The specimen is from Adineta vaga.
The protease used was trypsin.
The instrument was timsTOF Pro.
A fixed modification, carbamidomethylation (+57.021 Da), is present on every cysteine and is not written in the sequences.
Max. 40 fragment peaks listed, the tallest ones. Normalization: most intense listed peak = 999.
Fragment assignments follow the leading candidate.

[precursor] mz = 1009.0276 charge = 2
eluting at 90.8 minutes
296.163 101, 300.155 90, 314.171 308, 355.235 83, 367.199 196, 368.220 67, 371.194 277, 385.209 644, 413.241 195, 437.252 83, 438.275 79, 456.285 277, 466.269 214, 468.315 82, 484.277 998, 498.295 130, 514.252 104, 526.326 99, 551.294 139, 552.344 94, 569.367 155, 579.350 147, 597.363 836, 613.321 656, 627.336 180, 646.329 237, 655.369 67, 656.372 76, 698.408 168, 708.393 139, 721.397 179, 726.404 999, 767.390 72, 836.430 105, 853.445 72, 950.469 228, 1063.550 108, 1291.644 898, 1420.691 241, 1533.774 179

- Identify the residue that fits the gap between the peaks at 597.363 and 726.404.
  The separation is 129.041, consistent with glutamate (E) at residue mass 129.043.

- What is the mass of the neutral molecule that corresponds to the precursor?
  Result 2016.041 Da; calc: (m/z − 1.00728) × 2.

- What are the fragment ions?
  726.404 [b7] | 484.277 [b5] | 1291.644 [y11] | 597.363 [b6] | 385.209 [b4] | 314.171 [b3] | 456.285 [a5] | 1420.691 [y12] | 646.329 [y11^2] | 950.469 [y8] | 466.269 [b5-18] | 367.199 [b4-18] | 413.241 [internal-AVLE] | 1533.774 [y13] | 721.397 [y6] | 698.408 [a7] | 569.367 [a6] | 579.350 [b6-18] | 551.294 [y4] | 708.393 [b7-18] | 1063.550 [y9] | 836.430 [y7] | 296.163 [b3-18] | 355.235 [internal-AIAV] | 437.252 [y3] | 767.390 [y13^2]

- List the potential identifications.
  EAIAVLEPMLNDAVNYVR 99%

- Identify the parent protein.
  26S proteasome regulatory subunit RPN2 C-terminal domain-containing protein (EDS130_LOCUS19402, A0A814NET9, Adineta ricciae), residues 44 to 61; number of other genes with the same peptide: 5.

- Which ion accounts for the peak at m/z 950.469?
  The identity of the m/z 950.469 peak is y8: the last 8 residues (NDAVNYVR), charge 1+.